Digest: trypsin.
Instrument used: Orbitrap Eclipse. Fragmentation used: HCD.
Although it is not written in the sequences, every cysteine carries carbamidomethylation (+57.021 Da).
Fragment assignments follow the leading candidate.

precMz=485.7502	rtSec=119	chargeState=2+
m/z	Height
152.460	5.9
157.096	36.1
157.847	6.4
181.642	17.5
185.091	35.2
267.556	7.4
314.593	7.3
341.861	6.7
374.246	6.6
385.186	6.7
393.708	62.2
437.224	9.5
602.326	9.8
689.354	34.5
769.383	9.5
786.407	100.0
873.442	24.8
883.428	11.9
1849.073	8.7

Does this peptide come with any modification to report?
No, there is none to report.

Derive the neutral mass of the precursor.
969.486 Da, obtained as 2 × (m/z − 1.00728).

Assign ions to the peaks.
786.41 y7, 393.71 y7++, 157.10 a2, 185.09 b2, 689.35 y6, 873.44 y8, 602.33 y5, 437.22 y8++, 769.38 y7-NH3

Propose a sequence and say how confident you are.
PSPSNNNLK
Certainty: 99%
Alternative assignments: -

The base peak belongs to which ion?
The signal at m/z 786.407 is annotated y7: the last 7 residues (PSNNNLK), charge 1+.

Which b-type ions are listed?
b2.